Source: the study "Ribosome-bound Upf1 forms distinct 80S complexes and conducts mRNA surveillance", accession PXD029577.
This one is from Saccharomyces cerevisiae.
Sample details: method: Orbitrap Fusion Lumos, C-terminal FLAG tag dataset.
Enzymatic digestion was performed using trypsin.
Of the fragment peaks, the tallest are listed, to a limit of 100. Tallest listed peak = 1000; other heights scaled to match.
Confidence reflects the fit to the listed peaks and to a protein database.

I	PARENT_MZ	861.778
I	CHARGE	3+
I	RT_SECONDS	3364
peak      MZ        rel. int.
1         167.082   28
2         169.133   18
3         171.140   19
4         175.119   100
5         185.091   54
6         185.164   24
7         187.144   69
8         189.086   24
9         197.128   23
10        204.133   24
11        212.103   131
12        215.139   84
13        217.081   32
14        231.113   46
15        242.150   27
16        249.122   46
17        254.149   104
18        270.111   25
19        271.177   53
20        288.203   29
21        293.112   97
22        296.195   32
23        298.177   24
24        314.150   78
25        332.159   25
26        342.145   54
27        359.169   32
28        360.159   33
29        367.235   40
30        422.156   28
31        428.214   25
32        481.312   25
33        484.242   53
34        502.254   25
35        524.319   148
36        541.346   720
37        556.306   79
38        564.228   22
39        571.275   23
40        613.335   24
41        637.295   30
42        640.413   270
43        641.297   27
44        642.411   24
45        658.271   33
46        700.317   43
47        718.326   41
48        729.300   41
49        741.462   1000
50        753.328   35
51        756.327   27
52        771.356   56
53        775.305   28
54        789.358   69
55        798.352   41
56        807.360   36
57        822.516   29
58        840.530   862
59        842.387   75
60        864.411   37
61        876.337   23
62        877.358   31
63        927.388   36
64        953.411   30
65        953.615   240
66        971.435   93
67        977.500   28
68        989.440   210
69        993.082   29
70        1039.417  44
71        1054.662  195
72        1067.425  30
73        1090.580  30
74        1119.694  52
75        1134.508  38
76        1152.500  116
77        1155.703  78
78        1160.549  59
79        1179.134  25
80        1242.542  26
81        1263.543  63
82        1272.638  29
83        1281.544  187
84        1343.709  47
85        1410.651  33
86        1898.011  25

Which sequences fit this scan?
LTGTESEAAEYEFTTLVTVPGVIR (very high, 99%)

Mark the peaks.
y1 (175.119); a2 (187.144); internal ES-28 (189.086); b2-18 (197.128); b2 (215.139); internal ES (217.081); internal FT-18 (231.113); internal FT (249.122); b3-18 (254.149); y5(2+) (271.177); y2 (288.203); internal EY (293.112); internal TVP (298.177); internal PGVI (367.235); internal EYE (422.156); b5-18 (484.242); b5 (502.254); y5-17 (524.319); y5 (541.346); b6-18 (571.275); y6 (640.413); b7-18 (700.317); b7 (718.326); y7 (741.462); b8-18 (771.356); b8 (789.358); y8-18 (822.516); y8 (840.530); b9-18 (842.387); y9 (953.615); b10-18 (971.435); b10 (989.440); y10 (1054.662); b11 (1152.500); y11 (1155.703); b12-18 (1263.543); b12 (1281.544)

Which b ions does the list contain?
b2, b5, b7, b8, b10, b11 and b12.

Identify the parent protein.
Ribosome-interacting GTPase 1 (RBG1, P39729), residues 85 to 108.

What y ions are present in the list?
y1, y2, y5, y6, y7, y8, y9, y10 and y11.